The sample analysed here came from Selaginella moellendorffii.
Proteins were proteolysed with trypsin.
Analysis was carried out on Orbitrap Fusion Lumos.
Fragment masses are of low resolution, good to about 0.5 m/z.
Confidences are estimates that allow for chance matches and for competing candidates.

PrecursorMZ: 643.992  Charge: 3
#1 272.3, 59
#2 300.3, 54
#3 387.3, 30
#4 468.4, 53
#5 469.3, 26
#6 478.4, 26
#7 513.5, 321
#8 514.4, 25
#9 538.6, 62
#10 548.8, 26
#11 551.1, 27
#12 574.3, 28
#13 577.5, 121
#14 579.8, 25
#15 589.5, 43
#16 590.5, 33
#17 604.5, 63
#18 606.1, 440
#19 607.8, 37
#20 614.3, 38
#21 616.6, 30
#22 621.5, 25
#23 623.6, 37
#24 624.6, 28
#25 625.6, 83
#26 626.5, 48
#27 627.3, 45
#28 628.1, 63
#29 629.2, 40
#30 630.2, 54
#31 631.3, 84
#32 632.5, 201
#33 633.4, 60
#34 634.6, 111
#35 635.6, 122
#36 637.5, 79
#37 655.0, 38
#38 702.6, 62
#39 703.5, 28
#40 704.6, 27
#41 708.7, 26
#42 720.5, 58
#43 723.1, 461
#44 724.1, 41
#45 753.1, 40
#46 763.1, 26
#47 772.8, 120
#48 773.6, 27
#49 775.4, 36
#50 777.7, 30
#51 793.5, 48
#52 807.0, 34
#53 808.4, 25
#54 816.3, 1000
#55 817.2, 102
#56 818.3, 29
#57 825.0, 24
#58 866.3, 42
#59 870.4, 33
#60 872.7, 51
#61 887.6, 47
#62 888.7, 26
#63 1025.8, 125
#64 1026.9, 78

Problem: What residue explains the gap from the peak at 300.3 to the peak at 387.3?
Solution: The residue matching the gap of 87.0 is serine (S), residue mass 87.0.

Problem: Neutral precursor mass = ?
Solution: Neutral mass = 3 × (m/z − 1.00728) = 1928.954 Da.

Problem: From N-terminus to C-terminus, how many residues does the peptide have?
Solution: Its length is 18 residues.

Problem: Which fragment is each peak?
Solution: 637.5 y5, 1025.8 y9, 513.5 y9^2+, 577.5 y11^2+, 606.1 y12^2+, 723.1 y14^2+, 772.8 y15^2+, 816.3 y16^2+, 872.7 y17^2+, 300.3 b2, 387.3 b3, 720.5 b6, 468.4 b4-18, 631.3 b5-18, 632.5 y13-18^2+ or b5-17, 1026.9 y9 isotope

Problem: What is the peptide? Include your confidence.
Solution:
1. WLSVYAGGAPGYAPHIDR (0.99)